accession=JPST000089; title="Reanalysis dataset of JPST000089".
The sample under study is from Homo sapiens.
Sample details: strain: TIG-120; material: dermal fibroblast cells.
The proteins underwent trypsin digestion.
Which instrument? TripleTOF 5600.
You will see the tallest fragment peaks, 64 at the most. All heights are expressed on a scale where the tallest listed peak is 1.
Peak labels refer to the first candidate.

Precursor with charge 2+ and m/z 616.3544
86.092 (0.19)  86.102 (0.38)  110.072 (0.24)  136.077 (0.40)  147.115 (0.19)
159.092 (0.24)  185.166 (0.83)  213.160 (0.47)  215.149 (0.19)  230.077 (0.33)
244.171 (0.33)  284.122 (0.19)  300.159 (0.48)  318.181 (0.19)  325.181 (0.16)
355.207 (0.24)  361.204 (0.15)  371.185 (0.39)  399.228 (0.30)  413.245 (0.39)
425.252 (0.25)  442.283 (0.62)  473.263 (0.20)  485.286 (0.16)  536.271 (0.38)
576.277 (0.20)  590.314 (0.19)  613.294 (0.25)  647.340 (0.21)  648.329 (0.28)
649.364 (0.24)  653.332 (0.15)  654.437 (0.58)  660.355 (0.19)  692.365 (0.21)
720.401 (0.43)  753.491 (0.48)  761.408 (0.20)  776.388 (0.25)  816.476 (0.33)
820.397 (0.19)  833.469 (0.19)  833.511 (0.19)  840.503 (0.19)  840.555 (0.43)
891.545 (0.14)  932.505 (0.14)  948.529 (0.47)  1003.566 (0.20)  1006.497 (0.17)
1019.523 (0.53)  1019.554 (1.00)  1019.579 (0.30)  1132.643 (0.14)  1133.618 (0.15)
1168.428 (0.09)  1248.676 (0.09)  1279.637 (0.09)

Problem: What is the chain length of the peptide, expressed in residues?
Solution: 11 residues.

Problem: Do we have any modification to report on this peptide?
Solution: Negative.

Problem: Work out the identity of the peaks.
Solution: imm(Y) at 136.077, y1 at 147.115, a2 at 185.166, b2 at 213.160, y2 at 244.171, internal-LAD at 300.159, y5^2 at 325.181, y3-H2O at 355.207, b4 at 399.228, internal-LADL at 413.245, y4 at 536.271, y5 at 649.364, y6 at 720.401, y7 at 833.469, y8 at 948.529, y9 at 1019.554, y10 at 1132.643

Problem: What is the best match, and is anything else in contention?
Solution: VLADLAIYEPK
Match confidence: 99%

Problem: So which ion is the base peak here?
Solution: The peak at m/z 1019.554 comes from y9, that is, the last 9 residues (ADLAIYEPK), charge 1+.

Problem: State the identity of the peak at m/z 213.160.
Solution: mz=213.160; ion=b2; description=the first 2 residues (VL), charge 1+

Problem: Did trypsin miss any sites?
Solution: No site was missed.